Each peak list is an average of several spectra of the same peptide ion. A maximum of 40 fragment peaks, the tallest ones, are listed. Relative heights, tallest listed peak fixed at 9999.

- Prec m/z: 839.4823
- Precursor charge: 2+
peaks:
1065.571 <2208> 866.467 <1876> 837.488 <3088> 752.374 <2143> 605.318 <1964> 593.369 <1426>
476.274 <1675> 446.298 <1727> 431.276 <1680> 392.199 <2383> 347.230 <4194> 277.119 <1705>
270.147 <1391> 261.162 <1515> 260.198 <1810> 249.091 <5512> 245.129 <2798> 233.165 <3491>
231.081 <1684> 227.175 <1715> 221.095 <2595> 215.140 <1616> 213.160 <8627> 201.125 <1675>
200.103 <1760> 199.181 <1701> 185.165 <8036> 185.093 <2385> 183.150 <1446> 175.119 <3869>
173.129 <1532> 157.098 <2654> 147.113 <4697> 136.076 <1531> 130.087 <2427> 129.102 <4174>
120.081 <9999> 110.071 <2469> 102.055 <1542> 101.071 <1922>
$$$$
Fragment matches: 147.113 is y1; 260.198 is y2; 347.230 is y3; 446.298 is y4; 593.369 is y5; 837.488 is y7; 476.274 is y8^2; 1065.571 is y9; 213.160 is b2; 129.102 is y1-18; 130.087 is y1-17; 185.165 is a2; 173.129 is SL-28 internal; 201.125 is SL internal; 215.140 is TL internal; 245.129 is PF internal; 392.199 is PFF internal; 120.081 is F immonium
Assignment: LVVSTLNNPFFVSLK - 99%
Modifications: none; Chemical formula: C80H128N18O21; Monoisotopic mass: 1676.9501 Da; Explained intensity: 57%; Cleavages seen: 9 of 14; Organism: Escherichia coli; Stretches of unproven order: L1-V2, V3-L6, P9-F10

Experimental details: Organism of origin: Escherichia coli. Ion dissociation was performed by HCD.